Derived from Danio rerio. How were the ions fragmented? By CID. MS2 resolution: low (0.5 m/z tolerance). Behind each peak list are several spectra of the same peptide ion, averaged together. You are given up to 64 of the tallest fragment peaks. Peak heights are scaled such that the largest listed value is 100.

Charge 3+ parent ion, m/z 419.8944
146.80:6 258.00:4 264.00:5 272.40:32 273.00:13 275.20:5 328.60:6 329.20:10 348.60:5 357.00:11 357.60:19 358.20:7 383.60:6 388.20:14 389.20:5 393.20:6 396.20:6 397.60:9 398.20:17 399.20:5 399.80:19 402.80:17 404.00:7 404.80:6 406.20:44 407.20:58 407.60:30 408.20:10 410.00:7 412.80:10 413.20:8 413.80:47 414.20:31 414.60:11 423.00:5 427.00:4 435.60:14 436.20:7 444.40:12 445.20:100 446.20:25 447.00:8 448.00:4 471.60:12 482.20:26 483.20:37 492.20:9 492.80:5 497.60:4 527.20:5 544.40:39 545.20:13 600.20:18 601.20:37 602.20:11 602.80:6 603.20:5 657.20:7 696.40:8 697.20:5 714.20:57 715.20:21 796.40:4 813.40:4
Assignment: QLDDELVGLQK - 0.99
Calculated mass: 1256.6612 Da; Intensity explained: 57%; Cleavages seen: 6 of 10
Peak labels:
146.80 6 ?
258.00 4 ?
264.00 5 ?
272.40 32 y5++
273.00 13 ?
275.20 5 y2
328.60 6 ?
329.20 10 y6++ or a3
348.60 5 ?
357.00 11 b3
357.60 19 b6++
358.20 7 ?
383.60 6 ?
388.20 14 y3
389.20 5 y3 13C
393.20 6 ?
396.20 6 ?
397.60 9 ?
398.20 17 b7-H2O++
399.20 5 ?
399.80 19 ?
402.80 17 ?
404.00 7 ?
404.80 6 ?
406.20 44 ?
407.20 58 b7++
407.60 30 ?
408.20 10 ?
410.00 7 ?
412.80 10 ?
413.20 8 ?
413.80 47 precursor-H2O+++
414.20 31 ?
414.60 11 ?
423.00 5 ?
427.00 4 ?
435.60 14 b8++
436.20 7 ?
444.40 12 ?
445.20 100 y4
446.20 25 y4 13C
447.00 8 ?
448.00 4 ?
471.60 12 ?
482.20 26 ?
483.20 37 b9-H2O++
492.20 9 b9++
492.80 5 ?
497.60 4 ?
527.20 5 ?
544.40 39 y5
545.20 13 ?
600.20 18 ?
601.20 37 b5
602.20 11 b5 13C
602.80 6 ?
603.20 5 ?
657.20 7 ?
696.40 8 ?
697.20 5 ?
714.20 57 b6
715.20 21 b6 13C
796.40 4 ?
813.40 4 b7